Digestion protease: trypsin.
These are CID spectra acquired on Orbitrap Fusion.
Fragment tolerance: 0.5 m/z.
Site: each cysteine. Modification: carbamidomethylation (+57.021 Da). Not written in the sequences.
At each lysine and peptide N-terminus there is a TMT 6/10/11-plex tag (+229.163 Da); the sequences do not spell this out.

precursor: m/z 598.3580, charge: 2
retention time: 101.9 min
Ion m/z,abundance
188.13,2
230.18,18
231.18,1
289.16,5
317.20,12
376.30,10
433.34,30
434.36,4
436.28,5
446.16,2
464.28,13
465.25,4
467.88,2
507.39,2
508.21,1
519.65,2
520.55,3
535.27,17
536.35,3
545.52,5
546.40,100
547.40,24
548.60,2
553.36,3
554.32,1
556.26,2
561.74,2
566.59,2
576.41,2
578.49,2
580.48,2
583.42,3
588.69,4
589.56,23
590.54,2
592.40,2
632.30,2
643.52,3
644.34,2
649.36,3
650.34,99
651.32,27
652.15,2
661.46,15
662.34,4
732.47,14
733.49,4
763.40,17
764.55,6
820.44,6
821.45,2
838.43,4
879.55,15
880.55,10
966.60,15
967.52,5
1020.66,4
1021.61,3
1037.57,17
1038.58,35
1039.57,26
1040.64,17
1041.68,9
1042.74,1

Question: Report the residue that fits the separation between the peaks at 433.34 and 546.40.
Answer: Here the gap is 113.06, a match for leucine or isoleucine (L/I) with its residue mass of 113.08.

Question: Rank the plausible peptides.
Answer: SFADIGK, 0.99

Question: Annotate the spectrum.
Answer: 289.16 a1, 317.20 b1, 376.30 y1, 433.34 y2, 434.36 y2 M+1, 436.28 a2, 464.28 b2, 465.25 b2 M+1, 507.39 a3, 535.27 b3, 536.35 b3 M+1, 546.40 y3, 547.40 y3 M+1, 589.56 precursor-H2O++, 632.30 b4-H2O, 643.52 y4-H2O, 650.34 b4, 651.32 b4 M+1, 661.46 y4, 662.34 y4 M+1, 732.47 y5, 733.49 y5 M+1, 763.40 b5, 764.55 b5 M+1, 820.44 b6, 821.45 b6 M+1, 879.55 y6, 880.55 y6 M+1

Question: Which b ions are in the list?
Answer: b1, b2, b3, b4, b5 and b6.

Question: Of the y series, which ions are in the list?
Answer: y1, y2, y3, y4, y5 and y6.

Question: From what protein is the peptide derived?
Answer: Sodium-driven chloride bicarbonate exchanger (SLC4A10, Q6U841), residues 238 to 244; it is shared, with other genes numbering 1.